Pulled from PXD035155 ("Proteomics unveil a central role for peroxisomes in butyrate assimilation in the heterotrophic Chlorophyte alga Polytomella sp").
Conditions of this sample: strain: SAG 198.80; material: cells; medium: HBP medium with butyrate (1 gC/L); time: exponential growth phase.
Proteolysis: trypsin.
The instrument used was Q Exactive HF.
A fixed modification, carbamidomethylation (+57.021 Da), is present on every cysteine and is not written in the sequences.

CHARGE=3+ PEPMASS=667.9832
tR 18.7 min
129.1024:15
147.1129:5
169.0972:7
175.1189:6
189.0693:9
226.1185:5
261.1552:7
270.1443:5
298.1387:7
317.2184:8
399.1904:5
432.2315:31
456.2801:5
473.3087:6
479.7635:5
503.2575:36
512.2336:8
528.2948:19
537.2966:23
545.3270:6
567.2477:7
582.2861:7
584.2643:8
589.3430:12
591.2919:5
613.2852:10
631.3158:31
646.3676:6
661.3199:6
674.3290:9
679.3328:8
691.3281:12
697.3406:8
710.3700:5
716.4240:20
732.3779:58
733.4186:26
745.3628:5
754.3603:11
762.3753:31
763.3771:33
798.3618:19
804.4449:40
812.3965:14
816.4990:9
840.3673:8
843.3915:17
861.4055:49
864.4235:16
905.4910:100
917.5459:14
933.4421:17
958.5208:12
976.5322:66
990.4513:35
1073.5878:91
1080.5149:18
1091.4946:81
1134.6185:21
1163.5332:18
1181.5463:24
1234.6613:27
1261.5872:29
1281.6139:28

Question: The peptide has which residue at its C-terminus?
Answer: R, that is, arginine.

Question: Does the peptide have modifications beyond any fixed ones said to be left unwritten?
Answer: No, nothing to report.

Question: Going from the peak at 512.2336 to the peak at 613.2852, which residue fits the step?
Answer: The interval measures 101.0516 and matches threonine (T), residue mass 101.0477.

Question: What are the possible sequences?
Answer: VDPEATQGITEETQAAADR [99%]

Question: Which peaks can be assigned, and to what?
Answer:
1091.4946: y10
861.4055: y8
503.2575: y5
990.4513: y9
631.3158: y6
798.3618: b8
843.3915: y8-H2O
613.2852: b6
512.2336: b5
584.2643: int(PEATQG)
298.1387: int(PEA)
175.1189: y1
399.1904: int(PEAT)

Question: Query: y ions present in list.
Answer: y1, y5, y6, y8, y9 and y10.

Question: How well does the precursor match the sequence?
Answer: Theoretical m/z = 667.9835, thus error = -0.5 ppm.